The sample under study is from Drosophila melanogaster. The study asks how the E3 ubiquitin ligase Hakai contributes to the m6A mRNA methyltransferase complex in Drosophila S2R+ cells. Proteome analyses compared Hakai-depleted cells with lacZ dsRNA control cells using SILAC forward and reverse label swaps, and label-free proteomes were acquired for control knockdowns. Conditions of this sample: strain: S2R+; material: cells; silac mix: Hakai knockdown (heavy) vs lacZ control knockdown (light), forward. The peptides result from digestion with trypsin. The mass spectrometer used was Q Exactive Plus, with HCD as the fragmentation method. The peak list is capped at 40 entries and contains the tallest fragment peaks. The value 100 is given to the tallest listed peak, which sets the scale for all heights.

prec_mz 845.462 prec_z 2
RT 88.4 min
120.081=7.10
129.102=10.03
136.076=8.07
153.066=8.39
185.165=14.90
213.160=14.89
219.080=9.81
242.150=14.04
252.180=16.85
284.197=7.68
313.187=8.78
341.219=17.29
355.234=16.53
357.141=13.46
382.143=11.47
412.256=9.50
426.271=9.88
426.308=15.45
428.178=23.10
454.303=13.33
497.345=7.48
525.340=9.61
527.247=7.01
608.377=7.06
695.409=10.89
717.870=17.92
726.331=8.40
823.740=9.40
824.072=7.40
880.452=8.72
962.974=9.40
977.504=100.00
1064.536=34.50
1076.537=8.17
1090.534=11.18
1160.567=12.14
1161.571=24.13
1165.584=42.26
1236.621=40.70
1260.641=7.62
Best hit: LVAGLATSPPSSEDLPK(+8.01) (prob. 99%)
Formula: C68[13C]6H124N16[15N]2O26; Calculated monoisotopic mass: 1688.9076 Da; Share of listed intensity explained: 61%; Bonds covered: 9 of 16; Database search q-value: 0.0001; Observed mass: 1688.909 Da; Order taken from the database: L1-V2, P10-L15, P16-K17
Assigned peaks:
* 977.504 = y9
* 1165.584 = y11
* 1236.621 = y12
* 1064.536 = y10
* 341.219 = b4
* 252.180 = y2
* 426.308 = a5
* 185.165 = a2
* 213.160 = b2
* 242.150 = int. AGL
* 454.303 = b5
* 695.409 = b8-H2O
* 525.340 = b6
* 313.187 = int. AGLA
* 880.452 = y8
* 284.197 = b3
* 497.345 = a6
* 608.377 = b7-H2O